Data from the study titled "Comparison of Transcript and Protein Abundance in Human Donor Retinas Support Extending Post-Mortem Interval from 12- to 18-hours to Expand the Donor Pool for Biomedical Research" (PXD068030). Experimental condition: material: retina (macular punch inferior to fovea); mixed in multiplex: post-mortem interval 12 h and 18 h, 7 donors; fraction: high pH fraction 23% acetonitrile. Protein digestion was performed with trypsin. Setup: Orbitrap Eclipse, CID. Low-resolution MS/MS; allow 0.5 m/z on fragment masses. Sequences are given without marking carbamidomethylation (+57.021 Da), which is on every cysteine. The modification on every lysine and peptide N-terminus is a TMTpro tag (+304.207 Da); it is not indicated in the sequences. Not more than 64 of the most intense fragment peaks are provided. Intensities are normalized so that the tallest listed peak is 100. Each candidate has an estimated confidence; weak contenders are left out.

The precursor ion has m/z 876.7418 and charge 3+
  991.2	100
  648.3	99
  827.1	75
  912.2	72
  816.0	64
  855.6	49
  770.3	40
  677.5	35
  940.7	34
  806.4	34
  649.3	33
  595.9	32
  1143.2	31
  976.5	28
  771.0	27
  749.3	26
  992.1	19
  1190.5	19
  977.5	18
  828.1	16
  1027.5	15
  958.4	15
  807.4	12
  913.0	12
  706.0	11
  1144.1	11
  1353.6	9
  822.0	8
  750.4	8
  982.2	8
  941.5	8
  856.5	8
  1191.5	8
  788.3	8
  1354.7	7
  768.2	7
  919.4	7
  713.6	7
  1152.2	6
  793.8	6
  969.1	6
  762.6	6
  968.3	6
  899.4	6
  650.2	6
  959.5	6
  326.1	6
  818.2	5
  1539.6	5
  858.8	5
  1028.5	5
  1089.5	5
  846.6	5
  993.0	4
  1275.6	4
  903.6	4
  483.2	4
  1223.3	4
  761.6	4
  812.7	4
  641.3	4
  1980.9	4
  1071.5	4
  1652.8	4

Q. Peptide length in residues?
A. 20 residues in total.

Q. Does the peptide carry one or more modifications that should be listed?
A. No, none.

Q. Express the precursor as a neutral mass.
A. M = (m/z − 1.00728) × 3 = 2627.204 Da.

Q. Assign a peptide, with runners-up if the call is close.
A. NYMDAQYYGEIGIGTPPQCF, confident

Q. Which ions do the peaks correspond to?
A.
326.1: y2
595.9: b7(2+)
648.3: y5
649.3: y5+i
677.5: b8(2+)
706.0: b9(2+)
713.6: b3
749.3: y6
750.4: y6+i
761.6: b10-H2O(2+)
770.3: b10(2+)
788.3: y7-H2O
806.4: y7
807.4: y7+i
827.1: b11(2+)
846.6: b12-H2O(2+)
855.6: b12(2+)
899.4: b5
912.2: b13(2+)
919.4: y8
940.7: b14(2+)
958.4: y9-H2O
976.5: y9
977.5: y9+i
982.2: b15-H2O(2+)
991.2: b15(2+)
1027.5: b6
1028.5: b6+i
1071.5: y10-H2O
1089.5: y10
1143.2: b18-H2O(2+)
1152.2: b18(2+)
1190.5: b7
1191.5: b7+i
1223.3: b19-H2O(2+)
1275.6: y12
1353.6: b8
1354.7: b8+i
1539.6: b10
1652.8: b11
1980.9: b15